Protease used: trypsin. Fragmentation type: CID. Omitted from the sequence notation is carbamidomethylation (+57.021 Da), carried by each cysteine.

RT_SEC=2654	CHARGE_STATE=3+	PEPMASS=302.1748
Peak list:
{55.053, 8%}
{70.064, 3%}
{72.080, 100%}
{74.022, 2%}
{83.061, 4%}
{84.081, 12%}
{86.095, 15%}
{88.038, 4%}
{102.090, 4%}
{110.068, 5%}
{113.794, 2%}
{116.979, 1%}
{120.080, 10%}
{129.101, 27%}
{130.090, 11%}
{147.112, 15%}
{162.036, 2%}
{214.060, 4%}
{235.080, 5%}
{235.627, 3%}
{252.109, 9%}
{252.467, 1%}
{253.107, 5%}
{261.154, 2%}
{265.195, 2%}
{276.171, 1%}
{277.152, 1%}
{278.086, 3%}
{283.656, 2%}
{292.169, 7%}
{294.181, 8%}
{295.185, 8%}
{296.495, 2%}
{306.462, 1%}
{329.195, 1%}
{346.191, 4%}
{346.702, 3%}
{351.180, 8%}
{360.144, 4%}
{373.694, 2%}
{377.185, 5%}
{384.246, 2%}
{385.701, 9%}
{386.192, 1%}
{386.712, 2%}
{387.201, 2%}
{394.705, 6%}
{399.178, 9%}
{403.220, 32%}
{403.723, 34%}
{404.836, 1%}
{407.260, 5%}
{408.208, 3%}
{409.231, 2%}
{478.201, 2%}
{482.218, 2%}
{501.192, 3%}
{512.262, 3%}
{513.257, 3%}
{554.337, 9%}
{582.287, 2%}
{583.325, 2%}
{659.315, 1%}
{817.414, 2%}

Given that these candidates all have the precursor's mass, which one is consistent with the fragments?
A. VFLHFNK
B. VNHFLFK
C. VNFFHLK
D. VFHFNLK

Answer B: VNHFLFK.

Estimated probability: 98%
Fragment annotation: 72.080 = imm(V), 84.081 = imm(K-NH3), 86.095 = imm(L/I), 120.080 = imm(F), 129.101 = y1-H2O, 147.112 = y1, 252.109 = internal NH, 276.171 = y2-H2O, 277.152 = y2-NH3, 294.181 = y2, 296.495 = parent-NH3(3+), 351.180 = b3, 394.705 = y6-NH3(2+), 399.178 = internal NHF, 403.220 = y6(2+), 407.260 = y3, 512.262 = internal NHFL, 554.337 = y4